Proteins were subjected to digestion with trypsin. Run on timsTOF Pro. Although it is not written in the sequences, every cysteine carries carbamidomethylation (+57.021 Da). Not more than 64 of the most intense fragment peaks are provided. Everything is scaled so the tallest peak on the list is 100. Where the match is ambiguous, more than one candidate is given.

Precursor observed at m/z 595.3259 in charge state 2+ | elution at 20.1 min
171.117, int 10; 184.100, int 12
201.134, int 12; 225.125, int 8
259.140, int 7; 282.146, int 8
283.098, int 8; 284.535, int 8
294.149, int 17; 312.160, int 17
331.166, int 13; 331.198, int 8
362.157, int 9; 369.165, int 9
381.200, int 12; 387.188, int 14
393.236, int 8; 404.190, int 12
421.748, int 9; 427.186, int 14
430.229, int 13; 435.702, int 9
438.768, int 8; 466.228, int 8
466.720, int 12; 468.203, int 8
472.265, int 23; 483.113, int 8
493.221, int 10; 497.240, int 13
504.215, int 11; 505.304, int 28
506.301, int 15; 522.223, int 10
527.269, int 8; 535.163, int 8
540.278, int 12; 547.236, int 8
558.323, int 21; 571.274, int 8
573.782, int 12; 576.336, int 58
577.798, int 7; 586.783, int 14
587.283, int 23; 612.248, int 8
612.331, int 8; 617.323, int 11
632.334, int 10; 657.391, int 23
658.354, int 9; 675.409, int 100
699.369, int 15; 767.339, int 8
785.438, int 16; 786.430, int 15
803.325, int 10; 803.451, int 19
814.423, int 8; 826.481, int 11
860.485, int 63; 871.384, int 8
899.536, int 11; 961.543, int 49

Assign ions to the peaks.
312.160 → b3-18
387.188 → b4
393.236 → y8-18^2+
421.748 → y9-18^2+
472.265 → y10-18^2+
497.240 → b5-18
505.304 → y5
558.323 → y6-18
576.336 → y6
657.391 → y7-18
675.409 → y7
785.438 → y8-18
786.430 → y8-17
803.451 → y8
860.485 → y9
961.543 → y10

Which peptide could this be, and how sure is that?
DLTGQVATSAVK
Estimated confidence: 0.99

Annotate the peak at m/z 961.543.
You are looking at y10 at m/z 961.543, which corresponds to the last 10 residues (TGQVATSAVK), charge 1+.

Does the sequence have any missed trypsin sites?
It has none.